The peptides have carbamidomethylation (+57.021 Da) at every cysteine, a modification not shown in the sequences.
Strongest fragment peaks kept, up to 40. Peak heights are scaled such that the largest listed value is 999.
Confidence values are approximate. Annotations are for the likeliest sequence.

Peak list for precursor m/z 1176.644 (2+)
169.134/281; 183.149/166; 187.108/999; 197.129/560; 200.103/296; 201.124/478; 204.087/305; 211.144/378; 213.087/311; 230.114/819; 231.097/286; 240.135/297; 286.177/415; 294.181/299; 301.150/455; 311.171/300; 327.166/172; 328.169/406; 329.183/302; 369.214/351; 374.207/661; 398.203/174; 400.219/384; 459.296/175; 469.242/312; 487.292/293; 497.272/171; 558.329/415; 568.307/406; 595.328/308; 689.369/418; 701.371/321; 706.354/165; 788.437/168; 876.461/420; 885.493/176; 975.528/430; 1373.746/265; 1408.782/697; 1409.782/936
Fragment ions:
* 294.181 = y2 +FK
* 595.328 = y5 +AMV
* 1408.782 = y12
* 187.108 = b2 +SV
* 286.177 = b3 +V
* 788.437 = y14-17(2+)
* 369.214 = b4-18
* 497.272 = b5-18
* 568.307 = b6-18
* 301.150 = internal TQA
* 311.171 = internal VTQ-18
* 328.169 = internal PVM
* 329.183 = internal VTQ
* 374.207 = internal PLY
* 400.219 = internal VTQA
* 487.292 = internal PLYI
* 558.329 = internal PLYIA
* 689.369 = internal PLYIAM
* 701.371 = internal PVMPLY
* 1409.782 = y12+i
Peptide: SVVTQASSAIPVMPLYIAMVFK
Probability correct: 60%
Precursor neutral mass: 2351.273 Da

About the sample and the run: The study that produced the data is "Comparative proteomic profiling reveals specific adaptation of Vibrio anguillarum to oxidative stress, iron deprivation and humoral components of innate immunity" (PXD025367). Sampled organism(s): Vibrio anguillarum. Digestion of the proteins employed trypsin. The mass spectrometer used was Q Exactive, with HCD as the fragmentation method.